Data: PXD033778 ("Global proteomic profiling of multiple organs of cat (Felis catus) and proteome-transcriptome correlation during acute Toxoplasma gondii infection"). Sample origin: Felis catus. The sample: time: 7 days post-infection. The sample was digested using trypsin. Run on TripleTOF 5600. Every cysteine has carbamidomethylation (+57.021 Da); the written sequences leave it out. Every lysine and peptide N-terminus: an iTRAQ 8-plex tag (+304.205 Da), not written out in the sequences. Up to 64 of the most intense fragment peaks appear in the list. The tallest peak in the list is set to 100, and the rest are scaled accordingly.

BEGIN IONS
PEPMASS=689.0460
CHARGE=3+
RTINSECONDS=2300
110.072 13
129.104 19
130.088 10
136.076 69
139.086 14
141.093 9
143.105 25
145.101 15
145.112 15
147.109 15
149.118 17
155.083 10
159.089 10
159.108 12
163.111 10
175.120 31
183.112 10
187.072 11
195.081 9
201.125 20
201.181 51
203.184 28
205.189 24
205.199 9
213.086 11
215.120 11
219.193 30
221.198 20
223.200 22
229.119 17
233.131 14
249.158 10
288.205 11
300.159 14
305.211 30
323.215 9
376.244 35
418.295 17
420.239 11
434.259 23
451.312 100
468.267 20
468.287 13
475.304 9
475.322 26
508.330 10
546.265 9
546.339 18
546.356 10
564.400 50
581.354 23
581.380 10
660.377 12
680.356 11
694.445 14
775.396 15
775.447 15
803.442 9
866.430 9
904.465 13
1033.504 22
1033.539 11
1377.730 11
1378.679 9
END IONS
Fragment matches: 451.31 -> y1 +K, 564.40 -> y2 +I, 468.27 -> b1 +Y, 581.35 -> b2 +L, 694.45 -> b3 +L, 136.08 -> imm Y, 305.21 -> whole tag
Putative peptide: YLLADCNEAFIK
Assignment confidence: high, 90%
PTMs: only the fixed ones | Formula: C80[13C]14H149N21[15N]2O26S | Explained intensity: 26% | Backbone bonds with an ion: 5 of 11 | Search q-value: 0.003 | Protein: RAD21 cohesin complex component (RAD21, A0ABI7XR14) | Organism: Felis catus | Order taken from the database: A4-F10